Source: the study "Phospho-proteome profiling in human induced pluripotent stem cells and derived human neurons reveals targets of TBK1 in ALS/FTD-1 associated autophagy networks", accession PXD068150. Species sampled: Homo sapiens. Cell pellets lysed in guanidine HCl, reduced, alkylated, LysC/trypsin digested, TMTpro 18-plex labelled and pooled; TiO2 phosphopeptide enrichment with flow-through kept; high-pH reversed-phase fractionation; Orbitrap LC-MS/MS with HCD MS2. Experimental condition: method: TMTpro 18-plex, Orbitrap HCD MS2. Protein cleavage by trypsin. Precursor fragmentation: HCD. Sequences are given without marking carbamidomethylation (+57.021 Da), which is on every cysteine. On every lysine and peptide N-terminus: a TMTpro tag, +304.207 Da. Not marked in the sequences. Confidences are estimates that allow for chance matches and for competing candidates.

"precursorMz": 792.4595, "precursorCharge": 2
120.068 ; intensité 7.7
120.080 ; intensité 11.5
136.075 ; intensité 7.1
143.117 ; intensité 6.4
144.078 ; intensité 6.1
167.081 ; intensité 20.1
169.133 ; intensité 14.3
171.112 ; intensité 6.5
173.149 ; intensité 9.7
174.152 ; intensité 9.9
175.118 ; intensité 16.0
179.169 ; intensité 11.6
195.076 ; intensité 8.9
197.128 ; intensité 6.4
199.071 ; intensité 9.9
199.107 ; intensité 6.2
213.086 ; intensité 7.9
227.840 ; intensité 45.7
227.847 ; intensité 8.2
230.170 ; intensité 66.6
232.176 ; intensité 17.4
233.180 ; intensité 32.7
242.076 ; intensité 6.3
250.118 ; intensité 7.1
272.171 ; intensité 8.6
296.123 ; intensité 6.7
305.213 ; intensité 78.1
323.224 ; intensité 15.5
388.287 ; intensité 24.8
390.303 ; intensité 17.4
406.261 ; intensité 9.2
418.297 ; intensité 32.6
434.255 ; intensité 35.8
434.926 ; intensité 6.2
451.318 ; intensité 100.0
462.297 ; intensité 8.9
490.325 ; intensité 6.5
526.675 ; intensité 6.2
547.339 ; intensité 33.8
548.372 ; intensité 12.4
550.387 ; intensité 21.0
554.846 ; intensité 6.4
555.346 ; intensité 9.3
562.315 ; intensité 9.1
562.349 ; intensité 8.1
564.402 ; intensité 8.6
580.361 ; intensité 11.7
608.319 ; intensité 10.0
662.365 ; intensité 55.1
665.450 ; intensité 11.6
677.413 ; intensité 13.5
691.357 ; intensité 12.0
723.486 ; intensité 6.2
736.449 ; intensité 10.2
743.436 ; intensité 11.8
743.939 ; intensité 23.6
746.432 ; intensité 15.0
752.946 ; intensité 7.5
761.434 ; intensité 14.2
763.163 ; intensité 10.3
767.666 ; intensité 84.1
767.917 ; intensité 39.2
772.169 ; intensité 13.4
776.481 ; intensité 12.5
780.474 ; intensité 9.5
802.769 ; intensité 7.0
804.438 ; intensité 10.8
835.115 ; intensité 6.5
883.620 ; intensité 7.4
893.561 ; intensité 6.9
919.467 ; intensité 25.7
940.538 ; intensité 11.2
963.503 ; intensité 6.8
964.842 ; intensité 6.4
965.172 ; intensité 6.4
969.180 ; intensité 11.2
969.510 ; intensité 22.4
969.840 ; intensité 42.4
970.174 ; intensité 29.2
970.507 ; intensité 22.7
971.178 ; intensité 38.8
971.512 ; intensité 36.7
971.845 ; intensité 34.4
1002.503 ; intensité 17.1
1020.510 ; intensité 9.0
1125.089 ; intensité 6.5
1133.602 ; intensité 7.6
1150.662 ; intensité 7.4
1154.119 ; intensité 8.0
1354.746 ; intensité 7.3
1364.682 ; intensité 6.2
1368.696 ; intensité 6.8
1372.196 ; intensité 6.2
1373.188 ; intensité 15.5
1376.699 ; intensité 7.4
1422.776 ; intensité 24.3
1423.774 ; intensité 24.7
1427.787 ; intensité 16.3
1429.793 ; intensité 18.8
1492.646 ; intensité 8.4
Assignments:
ion	m/z
y1 +K	451.318
y2 +L	564.402
y3 +T	665.450
y4 +D	780.474
y5 +L	893.561
y7 +QE	1150.662
b1 +E	434.255
b2 +Q	562.315
b3 +E	691.357
b4 +L	804.438
b5 +D	919.467
b6 +T	1020.510
b7 +L	1133.602
b6-18	1002.503
a1	406.261
tag ion	305.213
Ranking:
#1 EQELDTLK, probability 0.99
Mass error: -1.2 ppm
Intensity explained: 21%
Bond coverage: 7 of 7
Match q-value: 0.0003
Species: Homo sapiens
Measured neutral mass: 1582.904 Da